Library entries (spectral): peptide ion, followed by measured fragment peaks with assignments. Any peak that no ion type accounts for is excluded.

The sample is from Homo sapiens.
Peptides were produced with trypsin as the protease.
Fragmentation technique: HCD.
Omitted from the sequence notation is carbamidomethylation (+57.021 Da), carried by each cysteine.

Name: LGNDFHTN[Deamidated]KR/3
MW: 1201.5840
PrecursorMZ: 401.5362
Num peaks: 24
110.071 449 imm. H
112.087 40 imm. R-NH3
120.081 721 imm. F
143.118 107 a2
158.093 88 y1-NH3
171.114 130 b2
175.119 875 y1
287.098 188 int GND
303.214 999 y2
319.673 133 y5-H2O²⁺
328.679 121 y5²⁺
354.141 41 int HTN[Deamidated]
393.208 94 y6-H2O²⁺
418.241 200 y3
450.724 38 y7-H2O²⁺
459.728 122 y7²⁺
501.278 29 y4-H2O
507.742 31 y8-H2O²⁺
516.747 114 y8²⁺
519.290 206 y4
529.240 33 b5-H2O
536.250 138 y9-H2O²⁺
545.257 519 y9²⁺
656.350 173 y5
Estimated confidence: 99%